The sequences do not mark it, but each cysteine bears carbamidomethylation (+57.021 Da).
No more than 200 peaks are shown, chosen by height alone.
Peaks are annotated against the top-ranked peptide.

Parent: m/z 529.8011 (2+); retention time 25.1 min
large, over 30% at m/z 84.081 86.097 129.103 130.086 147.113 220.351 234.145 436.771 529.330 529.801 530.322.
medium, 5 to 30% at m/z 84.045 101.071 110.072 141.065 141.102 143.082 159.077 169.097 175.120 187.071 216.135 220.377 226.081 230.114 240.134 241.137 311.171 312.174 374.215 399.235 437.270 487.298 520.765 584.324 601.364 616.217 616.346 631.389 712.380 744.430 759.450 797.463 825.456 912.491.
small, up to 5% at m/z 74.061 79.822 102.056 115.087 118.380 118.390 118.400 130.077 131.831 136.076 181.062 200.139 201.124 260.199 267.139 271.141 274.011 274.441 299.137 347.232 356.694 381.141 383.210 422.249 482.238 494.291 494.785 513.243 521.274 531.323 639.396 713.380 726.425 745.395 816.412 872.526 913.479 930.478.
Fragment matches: [(147.113, "y1"), (234.145, "y2"), (347.232, "y3"), (631.389, "y5"), (759.450, "y6"), (872.526, "y7"), (436.771, "y7^2"), (494.291, "y8^2"), (187.071, "b2"), (584.324, "b5"), (712.380, "b6"), (356.694, "b6^2"), (825.456, "b7"), (912.491, "b8"), (129.103, "y1-H2O"), (130.086, "y1-NH3"), (216.135, "y2-H2O"), (159.077, "a2"), (797.463, "a7"), (529.801, "p^2"), (201.124, "internal LS"), (84.045, "immonium Q-NH3"), (84.081, "immonium K-NH3"), (86.097, "immonium L/I"), (101.071, "immonium Q"), (437.270, "y7^2 isotope"), (713.380, "b6 isotope")]
Top candidate: ADLQRQLSK, secure
Formula: C44H79N15O15 | Calculated mass: 1057.5880 Da | Intensity explained: 58% | Backbone bonds with an ion: 8 of 8 | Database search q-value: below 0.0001 | Observed mass: 1057.588 Da | Residues whose order the peaks leave open: none

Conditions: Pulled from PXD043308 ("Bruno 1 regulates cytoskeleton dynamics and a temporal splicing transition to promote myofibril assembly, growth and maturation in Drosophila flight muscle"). The sample was obtained from Drosophila melanogaster. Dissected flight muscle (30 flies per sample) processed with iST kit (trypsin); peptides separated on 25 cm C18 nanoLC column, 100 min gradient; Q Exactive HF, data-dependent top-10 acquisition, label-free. Experimental condition: material: flight muscle. The protein sample was treated with trypsin for digestion. Acquisition: HCD on Q Exactive HF.